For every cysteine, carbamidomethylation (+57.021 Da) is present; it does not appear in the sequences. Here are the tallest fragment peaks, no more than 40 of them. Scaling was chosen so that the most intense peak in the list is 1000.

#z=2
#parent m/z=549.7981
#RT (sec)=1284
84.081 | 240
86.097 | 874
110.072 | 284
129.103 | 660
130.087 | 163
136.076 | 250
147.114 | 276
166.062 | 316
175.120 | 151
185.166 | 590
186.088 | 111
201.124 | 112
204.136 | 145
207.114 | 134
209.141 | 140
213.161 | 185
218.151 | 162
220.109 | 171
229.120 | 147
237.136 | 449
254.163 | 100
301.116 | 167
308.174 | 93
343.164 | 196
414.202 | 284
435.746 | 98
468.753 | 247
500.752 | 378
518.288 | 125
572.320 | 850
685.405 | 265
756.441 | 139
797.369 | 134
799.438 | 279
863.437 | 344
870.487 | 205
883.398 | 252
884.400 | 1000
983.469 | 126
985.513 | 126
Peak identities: y1+ +K 147.114, y2+ +G 204.136, y5+ +PRD 572.320, y6+ +I 685.405, y7+ +A 756.441, y8+ +N 870.487, y8++ 435.746, y9+ +D 985.513, b2+ +LD 229.120, b3+ +N 343.164, b4+ +A 414.202, y1-H2O+ 129.103, y1-NH3+ 130.087, a2+ 201.124, DNA internal 301.116, K-NH3 immonium 84.081, L/I immonium 86.097
Candidate: LDNAIPRDGK (0.99)
Elemental formula: C46H79N15O16
Precursor error: -1.2 ppm
Share of listed intensity explained: 45%
Measured neutral mass: 1097.582 Da
Order not fixed by the main ion series: P6-D8

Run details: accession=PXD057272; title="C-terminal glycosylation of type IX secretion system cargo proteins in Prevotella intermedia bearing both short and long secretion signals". The sample was taken from Prevotella intermedia ATCC 25611 = DSM 20706. Enzymatic digestion was performed using trypsin. The instrument used was Orbitrap Fusion Lumos.